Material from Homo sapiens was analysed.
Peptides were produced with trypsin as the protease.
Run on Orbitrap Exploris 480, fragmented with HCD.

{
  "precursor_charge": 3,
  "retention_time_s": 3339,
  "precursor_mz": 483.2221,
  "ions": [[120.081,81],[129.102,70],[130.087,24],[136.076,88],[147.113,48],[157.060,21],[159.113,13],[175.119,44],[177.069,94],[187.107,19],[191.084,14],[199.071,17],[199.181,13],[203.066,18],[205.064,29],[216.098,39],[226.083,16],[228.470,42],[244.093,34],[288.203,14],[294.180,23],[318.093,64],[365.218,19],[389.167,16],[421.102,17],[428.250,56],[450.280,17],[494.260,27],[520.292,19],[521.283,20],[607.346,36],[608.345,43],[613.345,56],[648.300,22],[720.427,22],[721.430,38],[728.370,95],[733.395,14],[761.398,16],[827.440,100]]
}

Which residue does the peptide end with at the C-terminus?
R (arginine).

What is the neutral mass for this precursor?
Using (m/z − 1.00728) × 3, the mass is 1446.644 Da.

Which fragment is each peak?
120.081 immonium F, 136.076 immonium Y, 175.119 y1, 177.069 a2, 203.066 int(SD), 205.064 b2, 318.093 int(SDD), 421.102 int(CSDD), 450.280 y3, 613.345 y4, 728.370 y5, 827.440 y6

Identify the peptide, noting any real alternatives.
TCSDDVVDYFKR
Estimated confidence: 99%
Next best: none in contention